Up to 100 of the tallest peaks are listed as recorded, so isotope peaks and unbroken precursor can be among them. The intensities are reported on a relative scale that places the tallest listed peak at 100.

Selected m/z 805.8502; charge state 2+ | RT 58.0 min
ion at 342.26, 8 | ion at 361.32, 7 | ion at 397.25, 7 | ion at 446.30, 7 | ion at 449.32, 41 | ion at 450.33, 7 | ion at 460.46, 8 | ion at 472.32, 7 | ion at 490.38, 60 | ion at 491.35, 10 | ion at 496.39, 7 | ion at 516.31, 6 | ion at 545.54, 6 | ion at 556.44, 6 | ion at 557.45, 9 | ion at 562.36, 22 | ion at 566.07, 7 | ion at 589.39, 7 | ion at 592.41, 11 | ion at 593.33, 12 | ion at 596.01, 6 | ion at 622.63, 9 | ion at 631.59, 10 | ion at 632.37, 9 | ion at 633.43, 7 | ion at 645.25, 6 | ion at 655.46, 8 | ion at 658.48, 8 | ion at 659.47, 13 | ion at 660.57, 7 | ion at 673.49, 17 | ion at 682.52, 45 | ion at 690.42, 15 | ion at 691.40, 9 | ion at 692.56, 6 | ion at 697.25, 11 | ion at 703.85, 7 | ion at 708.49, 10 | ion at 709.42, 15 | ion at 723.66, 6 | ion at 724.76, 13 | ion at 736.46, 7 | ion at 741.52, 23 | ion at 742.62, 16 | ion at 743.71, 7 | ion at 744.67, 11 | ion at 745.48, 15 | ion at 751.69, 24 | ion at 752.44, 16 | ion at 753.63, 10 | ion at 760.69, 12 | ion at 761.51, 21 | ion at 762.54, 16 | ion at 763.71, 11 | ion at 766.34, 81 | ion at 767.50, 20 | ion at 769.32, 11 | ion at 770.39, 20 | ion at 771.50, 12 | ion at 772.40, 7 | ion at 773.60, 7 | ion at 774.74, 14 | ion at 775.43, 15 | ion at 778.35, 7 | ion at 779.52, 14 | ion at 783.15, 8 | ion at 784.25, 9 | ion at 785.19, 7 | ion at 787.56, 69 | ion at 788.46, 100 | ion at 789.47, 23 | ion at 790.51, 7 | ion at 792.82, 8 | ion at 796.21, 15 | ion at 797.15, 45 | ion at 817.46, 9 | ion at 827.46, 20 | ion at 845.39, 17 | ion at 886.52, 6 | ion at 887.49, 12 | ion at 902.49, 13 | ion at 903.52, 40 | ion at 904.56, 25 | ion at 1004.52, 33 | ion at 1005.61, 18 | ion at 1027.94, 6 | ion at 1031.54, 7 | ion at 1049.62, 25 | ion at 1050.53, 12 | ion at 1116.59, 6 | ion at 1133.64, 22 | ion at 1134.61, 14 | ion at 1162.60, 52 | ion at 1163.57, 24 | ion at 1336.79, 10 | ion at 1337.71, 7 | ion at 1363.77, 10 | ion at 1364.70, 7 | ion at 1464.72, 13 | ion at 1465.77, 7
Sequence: SC[Carbamidomethyl]TEETHGFIC[Propionamide]QK
Probability correct: 75%
Annotated peaks: 449.32 -> y3 +C[Propionamide]QK; 562.36 -> y4 +I; 709.42 -> y5 +F; 766.34 -> y6 +G; 903.52 -> y7 +H; 1004.52 -> y8 +T; 1133.64 -> y9 +E; 1363.77 -> y11 +TE; 682.52 -> y11 2+; 845.39 -> b7; 902.49 -> b8 +G; 1162.60 -> b10 +FI; 1464.72 -> b12 +C[Propionamide]Q; 886.52 -> y7-NH3; 1116.59 -> y9-NH3; 589.39 -> b5-H2O; 827.46 -> b7-H2O; 1031.54 -> b9-H2O; 797.15 -> precursor-H2O 2+; 767.50 -> y6 M+1; 904.56 -> y7 M+1; 1005.61 -> y8 M+1; 1134.61 -> y9 M+1; 1163.57 -> b10 M+1; 1364.70 -> y11 M+1; 1465.77 -> b12 M+1

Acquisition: Sample organism: Homo sapiens. Sample conditions: material: carotid atherosclerotic plaque tissue; clinical group: carotid atherosclerosis; method: SDS-PAGE in-gel tryptic digest, label-free LC-MS/MS; fraction: gel band 2. Protein digestion was performed with trypsin. Fragmentation = CID. Fragment m/z values are accurate only to about 0.5.